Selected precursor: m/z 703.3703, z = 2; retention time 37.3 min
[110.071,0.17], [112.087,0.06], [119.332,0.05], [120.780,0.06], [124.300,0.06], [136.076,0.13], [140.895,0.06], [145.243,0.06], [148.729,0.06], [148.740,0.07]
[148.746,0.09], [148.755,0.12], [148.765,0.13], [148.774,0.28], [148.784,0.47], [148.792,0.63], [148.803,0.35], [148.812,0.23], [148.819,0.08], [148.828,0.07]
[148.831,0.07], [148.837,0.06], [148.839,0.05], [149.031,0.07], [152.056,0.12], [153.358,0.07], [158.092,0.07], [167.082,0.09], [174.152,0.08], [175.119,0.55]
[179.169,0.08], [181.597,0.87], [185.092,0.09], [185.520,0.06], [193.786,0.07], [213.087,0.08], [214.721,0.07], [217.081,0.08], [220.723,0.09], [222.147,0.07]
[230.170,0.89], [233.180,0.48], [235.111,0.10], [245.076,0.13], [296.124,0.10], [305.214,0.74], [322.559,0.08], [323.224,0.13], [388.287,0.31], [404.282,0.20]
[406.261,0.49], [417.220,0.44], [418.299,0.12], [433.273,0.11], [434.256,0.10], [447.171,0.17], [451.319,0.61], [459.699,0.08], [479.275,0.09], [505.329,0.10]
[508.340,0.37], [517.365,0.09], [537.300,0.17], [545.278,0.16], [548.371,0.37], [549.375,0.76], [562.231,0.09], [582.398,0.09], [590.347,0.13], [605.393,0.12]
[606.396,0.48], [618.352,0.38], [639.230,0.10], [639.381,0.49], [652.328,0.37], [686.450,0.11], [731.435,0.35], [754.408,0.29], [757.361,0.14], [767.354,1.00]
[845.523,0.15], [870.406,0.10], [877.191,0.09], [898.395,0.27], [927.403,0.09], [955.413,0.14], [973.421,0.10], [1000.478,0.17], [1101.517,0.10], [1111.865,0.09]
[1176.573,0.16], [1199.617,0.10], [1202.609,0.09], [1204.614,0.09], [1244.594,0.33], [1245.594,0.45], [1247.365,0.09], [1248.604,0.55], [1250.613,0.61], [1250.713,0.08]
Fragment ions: y1+ +K(tmtpro) at 451.319; y2+ +G at 508.340; y3+ +M at 639.381; y4+ +D at 754.408; y6+ +MD at 1000.478; b1+ +(tmtpro)-T at 406.261; b2+ +M at 537.300; b3+ +D at 652.328; b4+ +D at 767.354; b5+ +M at 898.395; b6+ +G at 955.413; tag ion at 305.214
Shortlist: {"(tmtpro)-TMDDMGK(tmtpro)": "99%"}
Calculated mass: 1404.7238 Da
Precursor error: +1.6 ppm
Protein: Amine oxidase [flavin-containing] A (Maoa, Q64133)
Position in protein: 130-136
Organism: Mus musculus
Order not shown by the fragments: none

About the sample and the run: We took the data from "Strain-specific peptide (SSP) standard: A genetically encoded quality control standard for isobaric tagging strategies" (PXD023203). The specimen is from Mus musculus. Sample details: material: liver; mixed channels: liver from 8 mouse strains (129S1/SvImJ, A/J, C57BL/6J, CAST/EiJ, NOD/ShiLtJ, NZO/HlLtJ, PWK/PhJ, WSB/EiJ). Peptides were produced with trypsin as the protease. The mass spectrometer used was Orbitrap Eclipse, with HCD as the fragmentation method.